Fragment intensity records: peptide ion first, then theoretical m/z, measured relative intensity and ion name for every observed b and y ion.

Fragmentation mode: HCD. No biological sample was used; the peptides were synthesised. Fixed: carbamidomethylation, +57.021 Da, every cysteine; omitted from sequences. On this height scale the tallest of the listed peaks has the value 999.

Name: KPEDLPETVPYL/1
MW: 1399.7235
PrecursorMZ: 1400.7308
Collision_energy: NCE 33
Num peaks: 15
226.155 90 b(2)
295.165 30 y(2)
355.198 120 b(3)
392.218 260 y(3)
470.225 130 b(4)
491.286 30 y(4)
583.309 609 b(5)
680.361 50 b(6)
809.404 160 b(7)
818.429 100 y(7)
910.452 280 b(8)
931.513 20 y(8)
1009.520 999 b(9)
1106.573 20 b(10)
1269.636 30 b(11)

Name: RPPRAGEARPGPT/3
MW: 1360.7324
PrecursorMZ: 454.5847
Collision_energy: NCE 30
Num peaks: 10
217.118 285 y(2)
254.161 285 b(2)
371.193 238 y(4)
382.712 143 b(7) 2+
496.281 95 b(9) 2+
554.797 143 y(11) 2+
598.331 238 y(6)
603.323 999 y(12) 2+
784.395 95 y(8)
855.432 95 y(9)

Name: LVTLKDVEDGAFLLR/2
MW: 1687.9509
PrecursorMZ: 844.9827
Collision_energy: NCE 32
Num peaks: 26
175.119 100 y(1)
213.160 250 b(2)
288.203 40 y(2)
314.207 420 b(3)
401.287 30 y(3)
427.292 40 b(4)
548.355 40 y(4)
555.386 20 b(5)
619.393 20 y(5)
631.841 390 y(11) 2+
670.413 130 b(6)
676.414 420 y(6)
688.383 140 y(12) 2+
738.906 350 y(13) 2+
769.482 60 b(7)
788.441 90 y(14) 2+
791.441 210 y(7)
898.524 30 b(8)
920.484 360 y(8)
1013.551 40 b(9)
1019.552 350 y(9)
1134.579 999 y(10)
1262.674 500 y(11)
1288.678 10 b(12)
1375.758 120 y(12)
1476.806 170 y(13)

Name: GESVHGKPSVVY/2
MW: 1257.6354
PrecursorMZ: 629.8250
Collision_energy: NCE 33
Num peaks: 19
182.081 709 y(1)
187.071 689 b(2)
274.103 689 b(3)
281.150 869 y(2)
440.220 150 b(9) 2+
443.743 470 y(8) 2+
467.250 310 y(4)
489.754 999 b(10) 2+
510.231 729 b(5)
536.793 130 y(10) 2+
539.288 470 b(11) 2+
564.303 300 y(5)
567.252 270 b(6)
695.347 619 b(7)
749.419 480 y(7)
879.432 180 b(9)
886.478 480 y(8)
978.500 639 b(10)
1077.569 110 b(11)

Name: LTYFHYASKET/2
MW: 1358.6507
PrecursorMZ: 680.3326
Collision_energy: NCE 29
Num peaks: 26
120.066 250 y(1)
215.139 807 b(2)
249.108 192 y(2)
349.671 58 y(6) 2+
377.203 250 y(3)
378.202 211 b(3)
418.201 269 y(7) 2+
464.235 230 y(4)
491.735 154 y(8) 2+
492.235 77 b(8) 2+
525.271 58 b(4)
535.272 230 y(5)
556.282 173 b(9) 2+
573.267 480 y(9) 2+
620.803 999 b(10) 2+
623.791 384 y(10) 2+
662.330 384 b(5)
698.336 480 y(6)
825.393 230 b(6)
835.394 403 y(7)
896.430 230 b(7)
982.463 230 y(8)
983.462 250 b(8)
1111.557 154 b(9)
1145.526 230 y(9)
1246.574 96 y(10)

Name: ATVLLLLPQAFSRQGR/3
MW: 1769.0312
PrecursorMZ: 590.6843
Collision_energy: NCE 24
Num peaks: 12
173.092 60 b(2)
272.160 70 b(3)
385.245 140 b(4)
498.329 90 b(5)
523.778 440 y(9) 2+
580.320 480 y(10) 2+
611.413 60 b(6)
636.862 999 y(11) 2+
693.404 899 y(12) 2+
724.497 20 b(7)
749.946 599 y(13) 2+
799.480 220 y(14) 2+

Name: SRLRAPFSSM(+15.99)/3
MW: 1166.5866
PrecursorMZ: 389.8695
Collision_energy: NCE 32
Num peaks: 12
166.053 819 y(1)
244.140 128 b(2)
253.085 128 y(2)
257.166 359 b(4) 2+
292.685 410 b(5) 2+
341.211 230 b(6) 2+
414.746 666 b(7) 2+
458.262 999 b(8) 2+
501.778 282 b(9) 2+
513.326 51 b(4)
681.415 51 b(6)
828.484 51 b(7)

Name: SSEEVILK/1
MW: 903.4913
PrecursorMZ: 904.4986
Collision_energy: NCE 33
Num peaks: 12
147.113 170 y(1)
175.071 70 b(2)
260.197 290 y(2)
304.114 120 b(3)
373.281 310 y(3)
433.157 999 b(4)
472.349 150 y(4)
532.225 899 b(5)
601.392 80 y(5)
645.309 250 b(6)
730.435 20 y(6)
758.393 30 b(7)

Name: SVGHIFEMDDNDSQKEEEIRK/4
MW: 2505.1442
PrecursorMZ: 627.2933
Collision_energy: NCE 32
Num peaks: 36
147.113 80 y(1)
187.108 240 b(2)
273.174 20 y(4) 2+
303.214 80 y(2)
321.174 20 b(6) 2+
381.188 250 b(4)
385.695 90 b(7) 2+
416.298 190 y(3)
451.215 30 b(8) 2+
459.232 60 y(11) 3+
494.272 270 b(5)
497.574 30 y(12) 3+
535.917 30 y(13) 3+
545.341 130 y(4)
573.809 380 y(9) 2+
579.597 20 y(14) 3+
631.323 340 y(10) 2+
641.341 240 b(6)
674.383 150 y(5)
688.344 490 y(11) 2+
745.858 490 y(12) 2+
755.015 20 y(18) 3+
770.383 699 b(7)
774.022 130 y(19) 3+
787.354 20 b(20) 3+
803.371 999 y(13) 2+
868.891 320 y(14) 2+
901.424 80 b(8)
916.891 30 b(16) 2+
931.521 140 y(7)
933.413 90 y(15) 2+
1006.947 150 y(16) 2+
1016.451 50 b(9)
1063.489 100 y(17) 2+
1131.478 40 b(10)
1146.611 50 y(9)

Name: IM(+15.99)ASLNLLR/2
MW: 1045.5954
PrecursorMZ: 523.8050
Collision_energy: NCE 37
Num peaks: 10
175.119 180 y(1)
261.127 150 b(2)
288.203 50 y(2)
332.164 30 b(3)
401.287 50 y(3)
515.330 130 y(4)
628.414 140 y(5)
715.446 370 y(6)
786.483 999 y(7)
933.519 90 y(8)

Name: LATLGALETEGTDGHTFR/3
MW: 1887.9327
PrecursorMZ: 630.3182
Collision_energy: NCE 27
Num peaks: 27
175.119 30 y(1)
185.128 230 b(2)
286.176 200 b(3)
322.187 30 y(2)
399.260 10 b(4)
423.235 50 y(3)
445.709 40 y(8) 2+
456.282 20 b(5)
510.231 20 y(9) 2+
560.294 20 y(4)
560.755 130 y(10) 2+
617.315 80 y(5)
625.276 160 y(11) 2+
681.818 230 y(12) 2+
717.336 160 y(13) 2+
732.342 70 y(6)
745.847 999 y(14) 2+
802.389 270 y(15) 2+
833.390 40 y(7)
852.913 340 y(16) 2+
888.432 130 y(17) 2+
890.411 200 y(8)
1019.454 90 y(9)
1120.502 170 y(10)
1249.544 70 y(11)
1362.628 20 y(12)
1490.687 10 y(14)

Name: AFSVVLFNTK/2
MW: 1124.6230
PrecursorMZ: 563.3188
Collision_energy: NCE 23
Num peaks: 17
147.113 10 y(1)
219.113 529 b(2)
248.160 30 y(2)
306.145 230 b(3)
361.216 50 y(6) 2+
362.203 110 y(3)
405.213 130 b(4)
454.266 50 y(8) 2+
504.282 100 b(5)
509.272 360 y(4)
527.800 60 y(9) 2+
617.366 50 b(6)
622.356 529 y(5)
721.424 869 y(6)
764.434 10 b(7)
820.493 230 y(7)
907.525 999 y(8)

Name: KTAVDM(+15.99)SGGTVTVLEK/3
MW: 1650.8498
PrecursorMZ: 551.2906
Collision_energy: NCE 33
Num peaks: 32
147.113 330 y(1)
230.150 80 b(2)
258.145 270 b(5) 2+
276.155 290 y(2)
295.181 30 y(5) 2+
301.187 100 b(3)
331.663 190 b(6) 2+
344.716 40 y(6) 2+
375.179 50 b(7) 2+
389.239 490 y(3)
395.239 20 y(7) 2+
400.255 260 b(4)
403.689 30 b(8) 2+
432.200 10 b(9) 2+
482.724 60 b(10) 2+
488.308 290 y(4)
515.282 689 b(5)
569.295 20 y(11) 2+
582.782 20 b(12) 2+
589.356 999 y(5)
662.318 220 b(6)
688.424 490 y(6)
711.861 10 y(14) 2+
749.350 70 b(7)
789.472 170 y(7)
806.371 60 b(8)
846.493 320 y(8)
863.393 90 b(9)
903.515 210 y(9)
964.440 110 b(10)
990.547 140 y(10)
1063.509 20 b(11)

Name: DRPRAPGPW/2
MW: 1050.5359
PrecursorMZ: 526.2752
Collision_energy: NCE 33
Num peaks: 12
205.097 20 y(1)
272.135 90 b(2)
302.150 170 y(2)
359.171 30 y(3)
390.711 30 y(7) 2+
424.230 30 b(8) 2+
456.224 90 y(4)
468.762 999 y(8) 2+
525.289 20 b(4)
527.261 30 y(5)
596.326 20 b(5)
780.415 160 y(7)